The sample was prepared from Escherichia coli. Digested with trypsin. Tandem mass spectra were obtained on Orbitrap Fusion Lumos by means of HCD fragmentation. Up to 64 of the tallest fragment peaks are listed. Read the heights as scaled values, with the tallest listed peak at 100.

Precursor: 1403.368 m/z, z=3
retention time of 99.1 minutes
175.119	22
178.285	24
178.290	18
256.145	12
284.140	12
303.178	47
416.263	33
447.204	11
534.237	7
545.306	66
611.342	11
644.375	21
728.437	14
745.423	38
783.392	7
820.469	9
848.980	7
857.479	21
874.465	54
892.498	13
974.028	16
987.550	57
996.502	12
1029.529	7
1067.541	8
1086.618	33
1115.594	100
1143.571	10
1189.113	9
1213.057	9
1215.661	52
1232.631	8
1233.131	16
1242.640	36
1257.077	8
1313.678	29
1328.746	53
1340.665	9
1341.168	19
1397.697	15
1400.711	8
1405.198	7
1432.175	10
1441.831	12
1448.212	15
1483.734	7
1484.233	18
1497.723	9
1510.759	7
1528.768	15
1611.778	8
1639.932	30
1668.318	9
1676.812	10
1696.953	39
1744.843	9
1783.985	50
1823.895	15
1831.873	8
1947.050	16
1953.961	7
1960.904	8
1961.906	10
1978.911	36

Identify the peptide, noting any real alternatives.
FVPLSALEGDNVASQSESM[Oxidation]PWYSGPTLLEVLETVEIQR
ID confidence: 99%

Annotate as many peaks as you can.
175.119 y1 | 256.145 int(PW-CO) | 284.140 int(PW) | 303.178 y2 | 416.263 y3 | 447.204 int(PWY) | 534.237 int(PWYS) | 545.306 y4 | 611.342 int(PLSALE) | 644.375 y5 | 728.437 b7 | 745.423 y6 | 820.469 y14(2+) | 848.980 y15(2+) | 857.479 b8 | 874.465 y7 | 892.498 y16(2+) | 974.028 y17(2+) | 987.550 y8 | 1029.529 b10 | 1086.618 y9 | 1115.594 y19(2+) | 1143.571 b11 | 1189.113 y20(2+) | 1215.661 y10 | 1232.631 y21(2+) | 1233.131 y21(2+) iso1 | 1242.640 b12 | 1313.678 b13 | 1328.746 y11 | 1340.665 y23(2+) | 1341.168 y23(2+) iso1 | 1397.697 prec-NH3(3+) | 1400.711 b14 | 1441.831 y12 | 1448.212 y25(2+) | 1483.734 y26(2+) | 1484.233 y26(2+) iso1 | 1510.759 b15-H2O | 1528.768 b15 | 1639.932 y14 | 1696.953 y15 | 1744.843 b17 | 1783.985 y16 | 1823.895 y33-H2O(2+) | 1831.873 b18 | 1947.050 y17 | 1960.904 b19-H2O | 1961.906 b19-H2O iso1 | 1978.911 b19

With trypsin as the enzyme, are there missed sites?
No site was missed.

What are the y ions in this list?
y1, y2, y3, y4, y5, y6, y7, y8, y9, y10, y11, y12, y14, y15, y16, y17, y19, y20, y21, y23, y25 and y26.